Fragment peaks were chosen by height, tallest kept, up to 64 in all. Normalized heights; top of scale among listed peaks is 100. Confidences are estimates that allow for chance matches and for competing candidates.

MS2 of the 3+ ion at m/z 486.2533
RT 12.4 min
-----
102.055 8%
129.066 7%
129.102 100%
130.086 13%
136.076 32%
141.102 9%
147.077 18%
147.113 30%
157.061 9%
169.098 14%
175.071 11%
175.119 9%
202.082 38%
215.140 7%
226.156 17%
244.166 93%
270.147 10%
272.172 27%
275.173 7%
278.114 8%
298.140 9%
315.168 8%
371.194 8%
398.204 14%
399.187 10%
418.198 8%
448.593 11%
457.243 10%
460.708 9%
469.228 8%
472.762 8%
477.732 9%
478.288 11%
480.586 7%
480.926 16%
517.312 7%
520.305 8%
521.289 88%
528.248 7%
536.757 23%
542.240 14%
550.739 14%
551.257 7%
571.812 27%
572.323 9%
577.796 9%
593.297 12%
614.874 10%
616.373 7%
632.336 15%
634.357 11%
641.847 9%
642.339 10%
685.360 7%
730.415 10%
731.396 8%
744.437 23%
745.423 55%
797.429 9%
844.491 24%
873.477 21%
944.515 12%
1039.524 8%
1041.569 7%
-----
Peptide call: SSKDKNYNYIPK
Posterior probability: 0.99
Lower-ranked matches: -
Mods: none
Molecular formula: C65H101N17O21
Calculated monoisotopic mass: 1455.7358 Da
Mass error: +1.6 ppm
Intensity explained: 39%
Protein match: Phosphoserine aminotransferase (serC, F0RCS5)
Location: 119-130
Observed mass: 1455.738 Da
Labelled peaks:
- y(1)-H2O+, 129.10
- y(1)-NH3+, 130.09
- imm. Y, 136.08
- a(2)+, 147.08
- y(1)+, 147.11
- b(2)-H2O+, 157.06
- b(2)+, 175.07
- y(2)-H2O+, 226.16
- y(2)+, 244.17
- a(3)+, 275.17
- b(4)+, 418.20
- y(11)+++, 457.24
- b(8)-NH3++, 460.71
- b(8)++, 469.23
- b(9)-NH3++, 542.24
- y(9)++, 577.80
- y(5)+, 634.36
- y(10)++, 641.85
- y(11)++, 685.36
- y(6)+, 797.43

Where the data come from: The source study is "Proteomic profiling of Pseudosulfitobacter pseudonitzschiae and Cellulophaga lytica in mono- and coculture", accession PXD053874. Species in the dataset: Cellulophaga lytica and Pseudosulfitobacter pseudonitzschiae. Peptides were produced with trypsin as the protease. These are HCD spectra acquired on Orbitrap Exploris 480.